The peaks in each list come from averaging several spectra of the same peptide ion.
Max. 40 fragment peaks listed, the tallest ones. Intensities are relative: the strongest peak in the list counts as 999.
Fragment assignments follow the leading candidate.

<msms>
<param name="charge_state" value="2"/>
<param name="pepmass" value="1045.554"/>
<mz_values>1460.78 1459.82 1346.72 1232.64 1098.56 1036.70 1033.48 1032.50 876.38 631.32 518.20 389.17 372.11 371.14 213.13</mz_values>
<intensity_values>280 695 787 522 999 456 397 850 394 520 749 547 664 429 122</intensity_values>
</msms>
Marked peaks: 1098.56 b10-NH3 | 1032.50 y10 | 1346.72 y13 | 518.20 b4 | 1459.82 y14 | 372.11 b3-NH3 | 389.17 b3 | 1232.64 y12 | 631.32 b5 | 1036.70 parent-H2O²⁺ | 371.14 b3-H2O | 1033.48 y10 M+1 | 876.38 y8 | 1460.78 y14 M+1
Proposed peptide: QFIEILNSLGVEDVETVGK
Certainty: probable
Other candidates: n/a
Mods: none; Monoisotopic mass: 2089.0943 Da; Cleavages seen: 7 of 18; Residues whose order the peaks leave open: Q1-I3, S8-L9, G10-V11, E12-K19

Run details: Organism: Zea mays. Precursor fragmentation: HCD. Expect fragment mass errors of up to 0.5 m/z.